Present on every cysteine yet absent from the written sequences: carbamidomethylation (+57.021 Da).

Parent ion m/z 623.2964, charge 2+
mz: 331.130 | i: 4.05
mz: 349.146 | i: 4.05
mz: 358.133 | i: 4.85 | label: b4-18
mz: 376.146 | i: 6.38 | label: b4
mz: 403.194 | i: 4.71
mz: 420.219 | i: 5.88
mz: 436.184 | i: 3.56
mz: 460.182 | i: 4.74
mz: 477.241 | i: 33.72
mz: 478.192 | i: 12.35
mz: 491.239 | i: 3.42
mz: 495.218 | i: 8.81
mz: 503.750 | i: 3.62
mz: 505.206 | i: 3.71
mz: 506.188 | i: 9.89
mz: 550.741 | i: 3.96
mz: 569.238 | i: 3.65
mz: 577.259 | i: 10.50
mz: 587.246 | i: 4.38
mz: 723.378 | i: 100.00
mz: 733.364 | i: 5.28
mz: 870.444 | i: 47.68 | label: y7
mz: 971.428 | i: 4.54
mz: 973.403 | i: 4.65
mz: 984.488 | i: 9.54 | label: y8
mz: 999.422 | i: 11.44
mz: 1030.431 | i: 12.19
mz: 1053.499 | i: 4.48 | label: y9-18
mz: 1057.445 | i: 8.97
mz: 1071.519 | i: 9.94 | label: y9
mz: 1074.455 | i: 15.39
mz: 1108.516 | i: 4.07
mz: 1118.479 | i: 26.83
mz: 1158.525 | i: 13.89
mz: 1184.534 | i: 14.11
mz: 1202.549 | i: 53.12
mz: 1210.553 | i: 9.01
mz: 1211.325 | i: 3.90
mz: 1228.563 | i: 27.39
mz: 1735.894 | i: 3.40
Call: SSSNAWTLKHD, 70%; else something unlisted, 30%
Observed mass: 1244.578 Da

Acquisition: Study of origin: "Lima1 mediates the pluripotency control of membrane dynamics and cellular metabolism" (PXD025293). The sample is from Mus musculus. Proteins were subjected to digestion with trypsin. MS used: timsTOF Pro. These are deconvoluted peaks, so an ion of higher charge, the precursor included, can appear at its 1+ m/z.